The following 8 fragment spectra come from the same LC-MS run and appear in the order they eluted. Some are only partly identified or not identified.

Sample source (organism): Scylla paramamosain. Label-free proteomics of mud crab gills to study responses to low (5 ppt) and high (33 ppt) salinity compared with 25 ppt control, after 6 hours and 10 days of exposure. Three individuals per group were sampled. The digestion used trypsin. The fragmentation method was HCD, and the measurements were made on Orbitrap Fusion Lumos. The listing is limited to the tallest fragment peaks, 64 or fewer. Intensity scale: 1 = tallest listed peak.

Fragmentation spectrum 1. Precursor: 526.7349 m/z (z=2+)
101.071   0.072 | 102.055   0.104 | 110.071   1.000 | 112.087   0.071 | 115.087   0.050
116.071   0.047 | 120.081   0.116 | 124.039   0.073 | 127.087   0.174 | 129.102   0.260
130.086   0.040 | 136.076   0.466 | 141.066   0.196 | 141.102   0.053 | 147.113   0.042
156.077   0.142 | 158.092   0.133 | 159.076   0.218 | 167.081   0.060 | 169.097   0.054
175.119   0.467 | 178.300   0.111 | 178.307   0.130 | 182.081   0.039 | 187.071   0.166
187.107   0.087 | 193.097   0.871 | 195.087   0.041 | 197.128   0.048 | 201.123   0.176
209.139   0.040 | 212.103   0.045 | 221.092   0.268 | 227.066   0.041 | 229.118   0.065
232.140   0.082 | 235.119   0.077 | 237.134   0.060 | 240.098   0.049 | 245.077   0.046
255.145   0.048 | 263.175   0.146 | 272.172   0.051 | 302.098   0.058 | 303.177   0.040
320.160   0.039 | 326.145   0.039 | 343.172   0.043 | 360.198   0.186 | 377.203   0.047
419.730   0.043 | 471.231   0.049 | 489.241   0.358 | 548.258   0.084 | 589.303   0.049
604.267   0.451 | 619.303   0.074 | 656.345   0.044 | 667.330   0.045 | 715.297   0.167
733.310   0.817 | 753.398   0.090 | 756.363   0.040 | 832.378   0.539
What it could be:
- GYVEDEQGR	firm
Fragment matches: 175.119 [y1 +R], 232.140 [y2 +G], 360.198 [y3 +Q], 489.241 [y4 +E], 604.267 [y5 +D], 733.310 [y6 +E], 832.378 [y7 +V], 221.092 [b2 +GY], 320.160 [b3 +V], 158.092 [y1-NH3], 343.172 [y3-NH3], 471.231 [y4-H2O], 715.297 [y6-H2O], 193.097 [a2], 201.123 [int. VE-CO], 227.066 [int. ED-H2O], 229.118 [int. VE], 245.077 [int. ED], 101.071 [immonium Q], 102.055 [immonium E], 112.087 [immonium R-NH3], 136.076 [immonium Y]

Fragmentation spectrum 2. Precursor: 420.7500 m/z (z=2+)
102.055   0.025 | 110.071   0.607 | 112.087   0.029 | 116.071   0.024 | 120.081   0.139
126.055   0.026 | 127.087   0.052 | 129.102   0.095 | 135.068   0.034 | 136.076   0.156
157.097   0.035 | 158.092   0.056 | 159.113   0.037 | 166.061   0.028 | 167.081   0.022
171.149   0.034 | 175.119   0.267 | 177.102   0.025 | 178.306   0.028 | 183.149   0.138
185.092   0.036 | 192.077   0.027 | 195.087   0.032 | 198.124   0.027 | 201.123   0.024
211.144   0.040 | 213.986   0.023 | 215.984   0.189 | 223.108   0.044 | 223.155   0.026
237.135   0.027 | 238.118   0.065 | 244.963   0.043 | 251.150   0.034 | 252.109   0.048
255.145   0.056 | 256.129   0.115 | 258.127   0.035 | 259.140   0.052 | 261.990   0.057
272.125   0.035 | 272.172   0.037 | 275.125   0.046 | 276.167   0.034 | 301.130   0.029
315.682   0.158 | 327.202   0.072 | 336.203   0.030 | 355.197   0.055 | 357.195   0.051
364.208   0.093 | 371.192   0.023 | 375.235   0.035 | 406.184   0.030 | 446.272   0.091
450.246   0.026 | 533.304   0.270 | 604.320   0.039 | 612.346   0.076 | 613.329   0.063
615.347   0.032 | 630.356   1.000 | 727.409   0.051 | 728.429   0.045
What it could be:
- LPPSAVTR	firm
Fragment matches: 175.119 [y1 +R], 276.167 [y2 +T], 375.235 [y3 +V], 446.272 [y4 +A], 533.304 [y5 +S], 630.356 [y6 +P], 315.682 [y6++], 727.409 [y7 +P], 364.208 [y7++], 211.144 [b2 +LP], 158.092 [y1-NH3], 259.140 [y2-NH3], 612.346 [y6-H2O], 613.329 [y6-NH3], 183.149 [a2], 157.097 [int. PS-CO], 167.081 [int. PS-H2O], 185.092 [int. PS], 201.123 [int. VT], 238.118 [int. PSA-H2O], 256.129 [int. PSA], 355.197 [int. PSAV], 112.087 [immonium R-NH3]

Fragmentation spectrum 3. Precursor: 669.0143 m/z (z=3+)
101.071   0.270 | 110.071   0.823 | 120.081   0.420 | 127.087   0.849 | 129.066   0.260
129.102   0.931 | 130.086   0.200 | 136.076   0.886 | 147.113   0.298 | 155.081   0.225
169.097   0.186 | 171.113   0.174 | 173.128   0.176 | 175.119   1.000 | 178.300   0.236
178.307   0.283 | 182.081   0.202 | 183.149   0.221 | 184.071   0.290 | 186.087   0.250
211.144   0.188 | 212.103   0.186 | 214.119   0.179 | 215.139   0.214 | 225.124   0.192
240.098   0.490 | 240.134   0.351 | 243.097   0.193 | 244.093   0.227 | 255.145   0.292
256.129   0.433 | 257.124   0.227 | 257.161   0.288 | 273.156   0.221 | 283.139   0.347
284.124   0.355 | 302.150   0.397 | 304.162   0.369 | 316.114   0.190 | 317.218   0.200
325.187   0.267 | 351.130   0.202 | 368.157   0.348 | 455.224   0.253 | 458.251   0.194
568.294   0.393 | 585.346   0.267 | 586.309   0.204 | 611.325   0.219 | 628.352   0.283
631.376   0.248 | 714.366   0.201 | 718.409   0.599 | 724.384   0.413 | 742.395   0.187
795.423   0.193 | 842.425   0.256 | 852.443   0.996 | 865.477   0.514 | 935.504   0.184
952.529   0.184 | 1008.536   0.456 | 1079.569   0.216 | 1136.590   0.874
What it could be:
- GSGVGAGVGAGVGAGVGAGVGQAHR	good
Fragment matches: 175.119 [y1 +R], 568.294 [y5], 724.384 [y7 +GV], 795.423 [y8 +A], 852.443 [y9 +G], 1008.536 [y11 +GV], 1079.569 [y12 +A], 1136.590 [y13 +G], 184.071 [b3-H2O], 283.139 [b4-H2O], 186.087 [int. GAG], 214.119 [int. GVG], 257.124 [int. GQA], 101.071 [immonium Q], 110.071 [immonium H]

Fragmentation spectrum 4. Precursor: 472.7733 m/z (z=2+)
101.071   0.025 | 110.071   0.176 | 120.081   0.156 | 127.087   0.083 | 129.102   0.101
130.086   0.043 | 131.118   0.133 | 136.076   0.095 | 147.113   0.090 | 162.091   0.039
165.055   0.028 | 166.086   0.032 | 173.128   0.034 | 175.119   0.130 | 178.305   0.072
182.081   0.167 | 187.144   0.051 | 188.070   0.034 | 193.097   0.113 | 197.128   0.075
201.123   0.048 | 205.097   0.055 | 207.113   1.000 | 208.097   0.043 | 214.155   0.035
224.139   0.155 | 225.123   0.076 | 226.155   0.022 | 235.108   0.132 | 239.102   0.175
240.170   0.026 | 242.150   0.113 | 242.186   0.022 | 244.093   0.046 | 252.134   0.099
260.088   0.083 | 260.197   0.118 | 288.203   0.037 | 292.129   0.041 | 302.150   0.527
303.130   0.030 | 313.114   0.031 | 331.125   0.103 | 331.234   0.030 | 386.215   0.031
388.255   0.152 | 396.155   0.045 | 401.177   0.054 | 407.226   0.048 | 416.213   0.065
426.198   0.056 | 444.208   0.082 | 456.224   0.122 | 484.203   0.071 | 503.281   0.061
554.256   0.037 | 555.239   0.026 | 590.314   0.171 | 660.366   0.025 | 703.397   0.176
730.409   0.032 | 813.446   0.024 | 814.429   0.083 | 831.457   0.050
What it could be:
- IQLSDGALK	firm
Fragment matches: 147.113 [y1 +K], 260.197 [y2 +L], 331.234 [y3 +A], 388.255 [y4 +G], 503.281 [y5 +D], 590.314 [y6 +S], 703.397 [y7 +L], 831.457 [y8 +Q], 242.150 [b2 +IQ], 129.102 [y1-H2O], 130.086 [y1-NH3], 242.186 [y2-H2O], 813.446 [y8-H2O], 814.429 [y8-NH3], 407.226 [y8-H2O++], 224.139 [b2-H2O], 225.123 [b2-NH3], 214.155 [a2], 244.093 [int. DGA], 260.088 [int. SDG], 331.125 [int. SDGA], 444.208 [int. QLSD], 101.071 [immonium Q]

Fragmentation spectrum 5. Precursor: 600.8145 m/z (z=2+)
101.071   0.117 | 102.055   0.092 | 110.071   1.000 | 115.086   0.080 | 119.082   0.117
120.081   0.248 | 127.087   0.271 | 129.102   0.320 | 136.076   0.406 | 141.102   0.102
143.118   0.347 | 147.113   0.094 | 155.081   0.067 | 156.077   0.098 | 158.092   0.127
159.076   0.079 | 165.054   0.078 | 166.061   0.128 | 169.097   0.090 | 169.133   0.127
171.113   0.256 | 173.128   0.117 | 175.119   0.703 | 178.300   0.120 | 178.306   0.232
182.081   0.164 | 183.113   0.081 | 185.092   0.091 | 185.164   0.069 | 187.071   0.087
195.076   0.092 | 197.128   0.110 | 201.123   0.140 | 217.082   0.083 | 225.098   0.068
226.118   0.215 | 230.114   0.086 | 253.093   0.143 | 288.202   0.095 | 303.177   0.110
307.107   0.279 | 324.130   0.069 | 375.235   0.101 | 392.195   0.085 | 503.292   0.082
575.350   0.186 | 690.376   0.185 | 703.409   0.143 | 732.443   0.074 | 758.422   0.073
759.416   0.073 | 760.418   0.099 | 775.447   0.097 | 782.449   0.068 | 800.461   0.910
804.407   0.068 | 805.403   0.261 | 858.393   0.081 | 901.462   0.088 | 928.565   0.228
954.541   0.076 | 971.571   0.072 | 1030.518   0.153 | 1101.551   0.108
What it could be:
- VADDPSLQLSR	good
Fragment matches: 175.119 [y1 +R], 375.235 [y3 +LS], 503.292 [y4 +Q], 703.409 [y6 +SL], 800.461 [y7 +P], 1030.518 [y9 +DD], 1101.551 [y10 +A], 171.113 [b2 +VA], 158.092 [y1-NH3], 782.449 [y7-H2O], 143.118 [a2], 101.071 [immonium Q]

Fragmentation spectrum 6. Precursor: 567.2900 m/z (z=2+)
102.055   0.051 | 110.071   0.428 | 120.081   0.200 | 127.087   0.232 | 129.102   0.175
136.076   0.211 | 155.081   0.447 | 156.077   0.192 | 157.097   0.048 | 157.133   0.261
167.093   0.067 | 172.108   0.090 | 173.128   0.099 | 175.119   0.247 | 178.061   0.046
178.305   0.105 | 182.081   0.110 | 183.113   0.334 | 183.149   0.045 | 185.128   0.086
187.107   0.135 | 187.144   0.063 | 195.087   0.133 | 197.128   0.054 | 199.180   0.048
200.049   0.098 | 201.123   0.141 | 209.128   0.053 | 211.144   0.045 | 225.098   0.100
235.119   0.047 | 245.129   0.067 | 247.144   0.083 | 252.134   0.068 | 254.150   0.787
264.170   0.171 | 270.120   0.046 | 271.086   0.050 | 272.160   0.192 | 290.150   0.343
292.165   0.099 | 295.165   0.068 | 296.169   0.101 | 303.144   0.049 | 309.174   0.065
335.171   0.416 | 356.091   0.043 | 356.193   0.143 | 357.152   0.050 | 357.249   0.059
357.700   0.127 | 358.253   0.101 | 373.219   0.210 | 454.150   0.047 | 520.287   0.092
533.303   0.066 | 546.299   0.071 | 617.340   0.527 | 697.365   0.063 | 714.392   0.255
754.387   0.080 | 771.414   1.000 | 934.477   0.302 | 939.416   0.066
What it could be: no reliable match

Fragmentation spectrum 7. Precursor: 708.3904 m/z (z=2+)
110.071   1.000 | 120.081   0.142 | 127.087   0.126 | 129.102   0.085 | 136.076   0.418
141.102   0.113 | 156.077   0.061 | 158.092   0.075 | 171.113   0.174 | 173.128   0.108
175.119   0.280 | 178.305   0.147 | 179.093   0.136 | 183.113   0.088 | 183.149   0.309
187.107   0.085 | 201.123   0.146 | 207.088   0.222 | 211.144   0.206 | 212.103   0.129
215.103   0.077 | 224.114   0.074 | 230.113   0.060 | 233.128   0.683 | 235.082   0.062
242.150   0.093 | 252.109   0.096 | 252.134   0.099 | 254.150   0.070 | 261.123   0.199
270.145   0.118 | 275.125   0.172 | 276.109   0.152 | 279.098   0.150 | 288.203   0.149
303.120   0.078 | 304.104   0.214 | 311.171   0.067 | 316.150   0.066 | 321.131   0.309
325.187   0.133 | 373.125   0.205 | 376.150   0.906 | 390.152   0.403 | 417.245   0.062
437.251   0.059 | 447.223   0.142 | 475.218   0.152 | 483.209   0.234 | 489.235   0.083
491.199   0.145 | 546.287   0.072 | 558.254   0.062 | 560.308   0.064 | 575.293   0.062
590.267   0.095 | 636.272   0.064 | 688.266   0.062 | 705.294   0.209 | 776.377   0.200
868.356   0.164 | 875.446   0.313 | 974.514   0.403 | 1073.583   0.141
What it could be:
- LGATVVVTEEELR	firm
Fragment matches: 175.119 [y1 +R], 288.203 [y2 +L], 417.245 [y3 +E], 546.287 [y4 +E], 776.377 [y6 +TE], 875.446 [y7 +V], 974.514 [y8 +V], 1073.583 [y9 +V], 171.113 [b2 +LG], 242.150 [b3 +A], 158.092 [y1-NH3], 325.187 [b4-H2O]

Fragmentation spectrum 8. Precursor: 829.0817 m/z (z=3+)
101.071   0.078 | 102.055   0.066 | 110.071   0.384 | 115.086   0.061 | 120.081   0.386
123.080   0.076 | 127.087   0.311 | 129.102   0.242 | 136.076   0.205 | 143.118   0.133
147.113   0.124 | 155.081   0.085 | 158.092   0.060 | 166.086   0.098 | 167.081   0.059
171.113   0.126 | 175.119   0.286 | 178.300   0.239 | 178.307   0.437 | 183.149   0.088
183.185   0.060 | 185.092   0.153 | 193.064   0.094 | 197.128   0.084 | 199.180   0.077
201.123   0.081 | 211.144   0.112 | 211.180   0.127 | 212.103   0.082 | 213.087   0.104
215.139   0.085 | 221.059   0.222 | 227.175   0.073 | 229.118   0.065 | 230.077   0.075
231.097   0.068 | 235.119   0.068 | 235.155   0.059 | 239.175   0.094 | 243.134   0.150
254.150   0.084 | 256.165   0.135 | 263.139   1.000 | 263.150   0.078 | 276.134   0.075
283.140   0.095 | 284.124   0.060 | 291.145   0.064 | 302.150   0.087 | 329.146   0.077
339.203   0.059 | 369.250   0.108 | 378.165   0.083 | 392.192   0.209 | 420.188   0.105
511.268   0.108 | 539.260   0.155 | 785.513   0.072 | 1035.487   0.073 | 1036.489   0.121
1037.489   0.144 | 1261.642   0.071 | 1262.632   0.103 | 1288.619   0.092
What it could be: no reliable match